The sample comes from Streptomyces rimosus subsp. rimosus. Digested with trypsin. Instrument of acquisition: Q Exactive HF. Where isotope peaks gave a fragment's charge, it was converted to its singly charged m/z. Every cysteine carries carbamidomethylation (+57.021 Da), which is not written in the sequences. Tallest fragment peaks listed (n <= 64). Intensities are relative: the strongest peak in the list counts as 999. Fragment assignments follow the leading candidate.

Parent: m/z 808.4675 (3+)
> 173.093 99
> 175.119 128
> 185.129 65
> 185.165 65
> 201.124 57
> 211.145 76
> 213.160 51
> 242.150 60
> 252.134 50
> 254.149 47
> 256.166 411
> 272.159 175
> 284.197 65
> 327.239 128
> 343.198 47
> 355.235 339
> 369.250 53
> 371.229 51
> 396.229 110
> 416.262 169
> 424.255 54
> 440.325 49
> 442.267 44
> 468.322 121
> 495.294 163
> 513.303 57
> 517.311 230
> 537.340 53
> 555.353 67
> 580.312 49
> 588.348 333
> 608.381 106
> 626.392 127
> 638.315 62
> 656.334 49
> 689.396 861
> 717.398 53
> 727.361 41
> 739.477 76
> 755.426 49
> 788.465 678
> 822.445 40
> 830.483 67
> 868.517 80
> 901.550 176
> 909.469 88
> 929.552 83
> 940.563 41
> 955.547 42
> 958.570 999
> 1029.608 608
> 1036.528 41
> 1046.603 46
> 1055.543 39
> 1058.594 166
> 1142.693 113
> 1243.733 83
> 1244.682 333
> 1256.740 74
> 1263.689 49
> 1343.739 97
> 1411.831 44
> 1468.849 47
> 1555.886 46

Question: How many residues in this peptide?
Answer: The peptide is 26 residues long.

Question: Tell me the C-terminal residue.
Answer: Arginine [R].

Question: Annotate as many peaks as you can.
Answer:
175.119 → y1 +R
416.262 → y4 +GLA
517.311 → y5 +T
588.348 → y6 +A
689.396 → y7 +T
788.465 → y8 +V
901.550 → y9 +L
958.570 → y10 +G
1029.608 → y11 +A
1142.693 → y12 +L
1243.733 → y13 +T
1411.831 → y15 +PA
1468.849 → y16 +G
1555.886 → y17 +S
256.166 → b3 +AAL
355.235 → b4 +V
468.322 → b5 +L
555.353 → b6 +S
626.392 → b7 +A
739.477 → b8 +L
868.517 → b9 +E
955.547 → b10 +S
940.563 → y10-H2O
537.340 → b6-H2O
608.381 → b7-H2O
1263.689 → b14-H2O
327.239 → a4
440.325 → a5
173.093 → internal AT
185.129 → internal AL
185.165 → internal LV-CO
201.124 → internal LS
213.160 → internal LV
242.150 → internal LAG
254.149 → internal LSA-H2O
272.159 → internal LSA
284.197 → internal ALV
343.198 → internal TLAG
371.229 → internal VLSA

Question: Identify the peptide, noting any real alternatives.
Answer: AALVLSALESGPATLAGLVTATGLAR - firm, 99%

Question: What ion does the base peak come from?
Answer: The peak at m/z 958.570 comes from y10, that is, the last 10 residues (GLVTATGLAR), charge 1+.